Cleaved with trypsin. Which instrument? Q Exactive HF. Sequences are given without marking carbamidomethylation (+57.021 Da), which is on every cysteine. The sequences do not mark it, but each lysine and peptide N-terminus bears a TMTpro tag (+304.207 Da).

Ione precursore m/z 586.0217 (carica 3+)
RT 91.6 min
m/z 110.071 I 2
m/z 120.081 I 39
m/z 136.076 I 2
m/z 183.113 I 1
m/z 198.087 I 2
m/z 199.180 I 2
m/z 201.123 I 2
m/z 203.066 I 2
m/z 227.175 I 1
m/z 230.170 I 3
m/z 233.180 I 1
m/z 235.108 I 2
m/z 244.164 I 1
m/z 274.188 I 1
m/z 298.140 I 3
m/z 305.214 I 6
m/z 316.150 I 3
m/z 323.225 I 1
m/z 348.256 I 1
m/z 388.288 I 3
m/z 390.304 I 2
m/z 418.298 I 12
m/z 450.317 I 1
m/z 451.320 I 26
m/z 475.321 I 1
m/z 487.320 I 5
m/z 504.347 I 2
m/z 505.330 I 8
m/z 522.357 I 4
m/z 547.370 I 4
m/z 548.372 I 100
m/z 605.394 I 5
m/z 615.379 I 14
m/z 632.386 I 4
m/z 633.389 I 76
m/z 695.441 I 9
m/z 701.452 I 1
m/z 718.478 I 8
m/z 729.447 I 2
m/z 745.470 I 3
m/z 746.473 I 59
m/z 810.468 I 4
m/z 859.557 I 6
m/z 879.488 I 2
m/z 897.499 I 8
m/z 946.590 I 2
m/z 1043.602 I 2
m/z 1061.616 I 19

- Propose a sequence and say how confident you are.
  LSQILSDFPK
Certainty: secure

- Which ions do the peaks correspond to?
  548.372 [y2], 633.389 [b3], 746.473 [b4], 120.081 [imm. F], 451.320 [y1], 1061.616 [b7], 615.379 [b3-H2O], 418.298 [b1], 695.441 [y3], 897.499 [y5], 505.330 [b2], 718.478 [a4], 859.557 [b5], 305.214 [intact tag], 487.320 [b2-H2O], 605.394 [a3], 810.468 [y4], 298.140 [int(LSD-H2O)], 316.150 [int(LSD)], 946.590 [b6], 1043.602 [b7-H2O], 729.447 [b4-NH3], 390.304 [a1], 203.066 [int(SD)], 201.123 [int(LS)], 199.180 [int(IL-CO)], 879.488 [y5-H2O], 227.175 [int(IL)], 183.113 [int(LS-H2O)]

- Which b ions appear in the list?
  b1, b2, b3, b4, b5, b6 and b7.

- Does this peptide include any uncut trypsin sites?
  Missed cleavages: none.

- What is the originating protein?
  GTP-binding protein 4 (Gtpbp4, Q99P77), residues 62 to 71; the same sequence is also encoded elsewhere (other genes: 1).